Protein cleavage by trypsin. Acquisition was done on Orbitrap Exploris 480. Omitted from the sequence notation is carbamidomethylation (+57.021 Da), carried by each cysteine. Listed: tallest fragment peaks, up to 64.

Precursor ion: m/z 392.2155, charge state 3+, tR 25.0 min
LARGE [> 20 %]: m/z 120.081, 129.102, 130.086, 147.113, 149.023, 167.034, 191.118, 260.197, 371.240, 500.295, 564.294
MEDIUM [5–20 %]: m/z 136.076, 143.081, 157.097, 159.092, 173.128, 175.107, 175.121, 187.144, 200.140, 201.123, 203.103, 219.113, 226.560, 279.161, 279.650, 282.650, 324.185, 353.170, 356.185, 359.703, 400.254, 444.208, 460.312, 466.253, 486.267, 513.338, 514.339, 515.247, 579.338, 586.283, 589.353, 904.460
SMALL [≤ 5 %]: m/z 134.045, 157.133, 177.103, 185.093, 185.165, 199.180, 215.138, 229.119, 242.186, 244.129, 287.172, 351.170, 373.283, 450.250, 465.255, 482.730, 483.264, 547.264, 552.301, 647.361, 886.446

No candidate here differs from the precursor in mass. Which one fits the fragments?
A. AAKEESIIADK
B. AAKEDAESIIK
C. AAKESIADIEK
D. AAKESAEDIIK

B, i.e. AAKEDAESIIK. Matched ions (b and y): 4 for A, 11 for B, 6 for C and 9 for D.

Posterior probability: 0.99
Assigned peaks: {"y1-H2O": 129.102, "y1": 147.113, "y1-NH3": 130.086, "y2": 260.197, "y4": 460.312, "b5": 515.247, "b6": 586.283, "y3++": 187.144, "y8": 904.460, "b2": 143.081, "y5": 589.353, "y2-H2O": 242.186, "y10++": 552.301, "y3": 373.283, "y8-H2O": 886.446}